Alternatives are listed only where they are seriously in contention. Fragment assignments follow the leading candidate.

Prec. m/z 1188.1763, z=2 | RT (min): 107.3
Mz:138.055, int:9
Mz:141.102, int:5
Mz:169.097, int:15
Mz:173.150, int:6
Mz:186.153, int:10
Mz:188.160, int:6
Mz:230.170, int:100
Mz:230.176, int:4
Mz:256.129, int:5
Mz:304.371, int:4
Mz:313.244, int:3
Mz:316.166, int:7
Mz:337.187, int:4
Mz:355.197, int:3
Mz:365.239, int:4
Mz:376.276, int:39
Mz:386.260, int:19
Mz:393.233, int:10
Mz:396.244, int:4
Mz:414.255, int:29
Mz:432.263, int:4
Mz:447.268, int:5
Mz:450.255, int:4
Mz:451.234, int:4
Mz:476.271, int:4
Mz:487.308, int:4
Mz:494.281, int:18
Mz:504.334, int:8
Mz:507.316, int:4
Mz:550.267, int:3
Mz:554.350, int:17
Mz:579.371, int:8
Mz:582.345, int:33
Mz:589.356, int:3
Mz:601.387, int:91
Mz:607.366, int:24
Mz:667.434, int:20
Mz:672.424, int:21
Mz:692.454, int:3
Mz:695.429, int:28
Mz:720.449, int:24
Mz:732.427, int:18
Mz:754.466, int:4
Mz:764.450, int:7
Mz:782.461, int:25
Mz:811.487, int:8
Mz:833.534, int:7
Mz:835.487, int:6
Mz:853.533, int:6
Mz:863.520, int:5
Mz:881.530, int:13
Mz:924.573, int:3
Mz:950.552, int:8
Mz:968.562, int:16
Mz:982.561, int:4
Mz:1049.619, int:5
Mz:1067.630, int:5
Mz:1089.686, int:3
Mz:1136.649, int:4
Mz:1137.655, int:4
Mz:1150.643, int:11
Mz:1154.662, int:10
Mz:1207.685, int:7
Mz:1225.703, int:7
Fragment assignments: 376.276 y1 +K[TMT6plex], 504.334 y2 +Q, 601.387 y3 +P, 672.424 y4 +A, 835.487 y5 +Y, 982.561 y6 +F, 1150.643 y8 +PA, 414.255 b2 +[TMT6plex]-PS, 582.345 b4 +PA, 695.429 b5 +I, 782.461 b6 +S, 881.530 b7 +V, 968.562 b8 +S, 1067.630 b9 +V, 1154.662 b10 +S, 1225.703 b11 +A, 487.308 y2-NH3, 396.244 b2-H2O, 764.450 b6-H2O, 863.520 b7-H2O, 950.552 b8-H2O, 1049.619 b9-H2O, 1136.649 b10-H2O, 1207.685 b11-H2O, 386.260 a2, 554.350 a4, 667.434 a5, 754.466 a6, 853.533 a7, 141.102 internal-PA-CO, 169.097 internal-PA, 256.129 internal-SPA, 316.166 internal-PAF, 355.197 internal-VSAP, 550.267 internal-PAFYA, 230.170 cleaved tag, 1137.655 b10-H2O iso1
First choice: [TMT6plex]-PSPAISVSVSAPAFYAPQK[TMT6plex] (high, 99%)
Mods: a TMT 6/10/11-plex tag on the N-terminus and a TMT 6/10/11-plex tag on K19
Calculated monoisotopic mass: 2374.3302 Da
Precursor mass error: +3.3 ppm
Intensity explained: 74%
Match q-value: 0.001
Protein match: Zyxin (ZYX, Q15942)
Protein positions: 6-24
Order not fixed by the main ion series: P1-S2, P3-A4, P12-A13

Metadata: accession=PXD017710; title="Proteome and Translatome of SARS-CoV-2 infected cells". Sample origin: Homo sapiens. Sample conditions: run type: fraction series; material: cells; fraction: 7. The protease used was trypsin. Note that the data were acquired on Q Exactive HF with HCD fragmentation.